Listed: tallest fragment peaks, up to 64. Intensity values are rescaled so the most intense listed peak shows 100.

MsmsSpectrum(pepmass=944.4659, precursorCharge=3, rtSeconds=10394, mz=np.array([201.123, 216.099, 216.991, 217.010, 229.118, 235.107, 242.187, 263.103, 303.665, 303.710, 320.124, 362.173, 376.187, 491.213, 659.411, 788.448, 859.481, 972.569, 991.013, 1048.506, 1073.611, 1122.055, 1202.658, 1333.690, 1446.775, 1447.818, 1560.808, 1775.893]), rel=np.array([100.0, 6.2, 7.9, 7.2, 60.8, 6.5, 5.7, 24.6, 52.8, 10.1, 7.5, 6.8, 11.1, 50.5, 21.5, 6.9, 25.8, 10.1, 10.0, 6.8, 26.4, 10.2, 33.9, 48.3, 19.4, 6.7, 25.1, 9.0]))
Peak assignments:
659.411	y6
788.448	y7
859.481	y8
972.569	y9
1073.611	y10
1202.658	y11
1333.690	y12
1446.775	y13
1560.808	y14
1775.893	y16
229.118	b2
376.187	b3
491.213	b4
201.123	a2
216.099	int SQ
235.107	int FS
242.187	int LK
263.103	int FD
320.124	int FDG
362.173	int FDV
Match: DLFDVFDGFSQNLMETLAEAEALKK
Confidence: firm, 99%
Formula: C127H195N29O42S
Error: +0.8 ppm
Bonds covered: 13 of 24
Source protein: Replication initiation control protein YabA (yabA, Q8DSU9)
Position in protein: 5-29
Residues whose order the peaks leave open: D1-L2, V5-F9, S10-Q11, A20-K25

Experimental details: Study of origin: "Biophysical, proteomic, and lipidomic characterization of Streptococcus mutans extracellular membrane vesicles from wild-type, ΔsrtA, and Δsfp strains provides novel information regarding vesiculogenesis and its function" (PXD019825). Derived from Streptococcus mutans serotype C. The sample: material: cytoplasmic membrane; medium: Terleckyj defined medium; genotype: wild type. Protease used: trypsin. Spectra were acquired on Q Exactive HF.